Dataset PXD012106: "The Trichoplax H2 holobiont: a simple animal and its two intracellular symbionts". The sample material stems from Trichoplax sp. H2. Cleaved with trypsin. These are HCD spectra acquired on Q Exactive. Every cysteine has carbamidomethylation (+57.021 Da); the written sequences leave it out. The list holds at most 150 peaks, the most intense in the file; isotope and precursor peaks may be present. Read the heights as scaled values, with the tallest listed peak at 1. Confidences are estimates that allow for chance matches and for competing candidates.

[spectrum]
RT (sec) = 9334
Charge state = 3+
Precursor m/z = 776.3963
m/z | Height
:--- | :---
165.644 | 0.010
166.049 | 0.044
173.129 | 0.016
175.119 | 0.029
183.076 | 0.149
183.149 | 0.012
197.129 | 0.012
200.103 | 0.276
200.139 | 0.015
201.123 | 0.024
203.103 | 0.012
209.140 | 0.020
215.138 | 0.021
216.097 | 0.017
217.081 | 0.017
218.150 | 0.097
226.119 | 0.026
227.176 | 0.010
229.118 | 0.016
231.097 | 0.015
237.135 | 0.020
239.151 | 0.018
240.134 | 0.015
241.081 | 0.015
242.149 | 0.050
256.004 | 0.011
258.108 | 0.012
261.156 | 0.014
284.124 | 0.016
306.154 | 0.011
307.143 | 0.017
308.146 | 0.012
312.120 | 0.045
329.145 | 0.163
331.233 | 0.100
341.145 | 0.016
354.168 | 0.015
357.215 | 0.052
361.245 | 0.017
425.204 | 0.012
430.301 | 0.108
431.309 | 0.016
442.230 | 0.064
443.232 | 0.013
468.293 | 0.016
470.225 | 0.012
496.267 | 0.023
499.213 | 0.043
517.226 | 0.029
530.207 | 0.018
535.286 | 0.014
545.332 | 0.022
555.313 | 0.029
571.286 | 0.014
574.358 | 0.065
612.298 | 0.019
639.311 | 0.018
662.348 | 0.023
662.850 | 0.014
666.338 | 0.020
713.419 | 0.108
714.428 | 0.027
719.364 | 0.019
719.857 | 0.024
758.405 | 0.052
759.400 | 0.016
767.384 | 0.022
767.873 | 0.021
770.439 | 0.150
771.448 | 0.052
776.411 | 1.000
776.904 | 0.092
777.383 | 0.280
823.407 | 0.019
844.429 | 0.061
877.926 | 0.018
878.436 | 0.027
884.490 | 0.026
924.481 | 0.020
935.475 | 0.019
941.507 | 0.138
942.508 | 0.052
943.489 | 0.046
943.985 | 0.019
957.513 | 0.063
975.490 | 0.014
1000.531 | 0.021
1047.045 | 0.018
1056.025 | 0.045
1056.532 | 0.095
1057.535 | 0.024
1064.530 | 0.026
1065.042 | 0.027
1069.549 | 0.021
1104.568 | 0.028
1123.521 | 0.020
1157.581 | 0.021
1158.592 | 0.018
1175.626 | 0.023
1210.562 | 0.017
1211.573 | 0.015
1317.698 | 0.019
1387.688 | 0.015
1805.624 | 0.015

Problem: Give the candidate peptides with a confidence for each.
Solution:
#1 AQELLQKEETTDGNGPADVLAK, confident, 99%

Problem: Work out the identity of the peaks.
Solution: y2 = 218.150, y3 = 331.233, y4 = 430.301, y5 = 545.332, y7 = 713.419, y7++ = 357.215, y8 = 770.439, y9 = 884.490, y10 = 941.507, y11 = 1056.532, y12 = 1157.581, y14 = 1387.688, y18++ = 943.489, y20++ = 1064.530, b2 = 200.103, b3 = 329.145, b4 = 442.230, b5 = 555.313, b9 = 1069.549, b9++ = 535.286, y2-H2O = 200.139, y2-NH3 = 201.123, y10-NH3 = 924.481, y17-H2O++ = 877.926, y20-NH3++ = 1056.025, b2-NH3 = 183.076, b3-NH3 = 312.120, b4-NH3 = 425.204, b6-NH3 = 666.338, int(TT) = 203.103, int(TD) = 217.081, int(GPA) = 226.119, int(LL) = 227.176, int(ET) = 231.097, int(LQ) = 242.149, int(QE) = 258.108, int(PAD) = 284.124, int(GPAD) = 341.145, b4 13C = 443.232, y7 13C = 714.428, y8 13C = 771.448, y10 13C = 942.508, y18++ 13C = 943.985, y11 13C = 1057.535, y12 13C = 1158.592

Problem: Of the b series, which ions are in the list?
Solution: b2, b3, b4, b5 and b9.

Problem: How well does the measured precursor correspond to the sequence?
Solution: Expected m/z 776.3957; deviation +0.8 ppm.

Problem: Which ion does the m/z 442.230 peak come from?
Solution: The ion b4 accounts for m/z 442.230: the first 4 residues (AQEL), charge 1+.

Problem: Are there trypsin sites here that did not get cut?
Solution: 1: after K7.